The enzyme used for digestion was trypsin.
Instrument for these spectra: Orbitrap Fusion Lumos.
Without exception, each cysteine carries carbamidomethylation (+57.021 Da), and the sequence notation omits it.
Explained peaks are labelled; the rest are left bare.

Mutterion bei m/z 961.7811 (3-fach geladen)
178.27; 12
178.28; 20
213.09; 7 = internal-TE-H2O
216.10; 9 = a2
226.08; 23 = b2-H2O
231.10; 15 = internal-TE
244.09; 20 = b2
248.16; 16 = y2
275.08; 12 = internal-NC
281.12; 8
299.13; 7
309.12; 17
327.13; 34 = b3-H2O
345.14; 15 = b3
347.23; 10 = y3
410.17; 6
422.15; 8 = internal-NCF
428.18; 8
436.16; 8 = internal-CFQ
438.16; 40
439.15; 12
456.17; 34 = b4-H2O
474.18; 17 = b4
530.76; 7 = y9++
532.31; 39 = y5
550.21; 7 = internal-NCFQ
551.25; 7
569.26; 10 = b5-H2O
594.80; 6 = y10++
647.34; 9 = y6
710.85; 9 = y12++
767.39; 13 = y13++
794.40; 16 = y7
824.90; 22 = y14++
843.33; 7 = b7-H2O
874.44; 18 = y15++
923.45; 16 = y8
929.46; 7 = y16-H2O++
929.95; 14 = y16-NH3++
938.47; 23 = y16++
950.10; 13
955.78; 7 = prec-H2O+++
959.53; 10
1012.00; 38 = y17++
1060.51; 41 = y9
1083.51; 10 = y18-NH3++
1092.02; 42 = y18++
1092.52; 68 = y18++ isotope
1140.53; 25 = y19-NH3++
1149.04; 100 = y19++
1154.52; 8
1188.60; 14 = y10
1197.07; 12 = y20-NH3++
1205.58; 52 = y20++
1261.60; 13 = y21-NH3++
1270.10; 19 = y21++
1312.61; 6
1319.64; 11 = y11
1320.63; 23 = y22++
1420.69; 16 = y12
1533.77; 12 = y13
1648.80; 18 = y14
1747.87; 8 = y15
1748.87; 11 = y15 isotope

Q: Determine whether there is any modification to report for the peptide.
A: No, none to report.

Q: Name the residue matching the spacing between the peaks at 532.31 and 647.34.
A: Between the peaks lies a gap of 115.03, matching aspartate (D), for which the residue mass is 115.03.

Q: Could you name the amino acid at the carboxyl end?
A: K = lysine.

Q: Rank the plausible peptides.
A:
  ENTELNCFQVDLTMKHEFDGQVTK (confidence 0.99)

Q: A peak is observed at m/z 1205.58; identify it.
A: Peak m/z 1205.58 -> y20++: the last 20 residues (LNCFQVDLTMKHEFDGQVTK), charge 2+.

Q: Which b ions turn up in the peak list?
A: b2, b3 and b4.

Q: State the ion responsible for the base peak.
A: The signal at m/z 1149.04 corresponds to y19++, namely the last 19 residues (NCFQVDLTMKHEFDGQVTK), charge 2+.

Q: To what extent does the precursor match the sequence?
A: Taking 961.7811 as the calculated m/z, the error equals 0.0 ppm.